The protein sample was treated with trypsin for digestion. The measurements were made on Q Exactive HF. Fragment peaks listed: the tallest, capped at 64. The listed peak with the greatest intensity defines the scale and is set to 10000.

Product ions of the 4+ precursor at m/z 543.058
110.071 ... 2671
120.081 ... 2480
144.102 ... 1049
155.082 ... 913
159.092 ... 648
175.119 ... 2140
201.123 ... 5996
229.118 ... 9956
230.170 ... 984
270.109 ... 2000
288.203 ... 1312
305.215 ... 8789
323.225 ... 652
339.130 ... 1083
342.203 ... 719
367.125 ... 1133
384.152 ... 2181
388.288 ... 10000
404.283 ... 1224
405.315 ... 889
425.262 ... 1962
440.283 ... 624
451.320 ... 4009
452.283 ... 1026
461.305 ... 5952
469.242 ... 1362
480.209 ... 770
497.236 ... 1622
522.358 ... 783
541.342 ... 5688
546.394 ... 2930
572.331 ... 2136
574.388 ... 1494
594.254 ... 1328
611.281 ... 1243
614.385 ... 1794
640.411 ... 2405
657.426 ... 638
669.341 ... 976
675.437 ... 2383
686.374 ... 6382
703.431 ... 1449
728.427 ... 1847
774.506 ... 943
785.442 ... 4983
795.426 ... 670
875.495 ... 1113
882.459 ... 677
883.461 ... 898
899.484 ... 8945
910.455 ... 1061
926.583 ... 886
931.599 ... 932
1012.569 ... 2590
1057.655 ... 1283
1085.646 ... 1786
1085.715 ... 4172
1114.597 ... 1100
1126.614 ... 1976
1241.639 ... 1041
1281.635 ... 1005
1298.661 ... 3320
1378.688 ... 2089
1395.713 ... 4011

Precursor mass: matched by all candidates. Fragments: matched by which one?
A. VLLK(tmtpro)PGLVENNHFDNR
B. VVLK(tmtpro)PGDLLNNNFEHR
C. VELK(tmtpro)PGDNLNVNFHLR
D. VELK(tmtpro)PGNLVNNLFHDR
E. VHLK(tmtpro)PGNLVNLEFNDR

C (VELK(tmtpro)PGDNLNVNFHLR). Compare the matched b and y ions: 1 for A, 1 for B, 15 for C, 7 for D and 2 for E.

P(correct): 99%
Explained peaks: y1+ (175.119), y2+ (288.203), y3+ (425.262), y4+ (572.331), y5+ (686.374), y6+ (785.442), y7+ (899.484), y8+ (1012.569), y9+ (1126.614), y10+ (1241.639), y11+ (1298.661), y12+ (1395.713), b2+ (229.118), b3+ (342.203), b4+ (774.506), y5-NH3+ (669.341), y7-NH3+ (882.459), y11-NH3+ (1281.635), y12-NH3+ (1378.688), a2+ (201.123), internal PG (155.082), internal PGD (270.109), internal PGDN (384.152), internal PGDNL (497.236), internal LK(tmtpro) (546.394), internal PGDNLN (611.281), internal ELK(tmtpro)-H2O (657.426), internal ELK(tmtpro) (675.437), immonium H (110.071), immonium F (120.081), tag ion (305.215)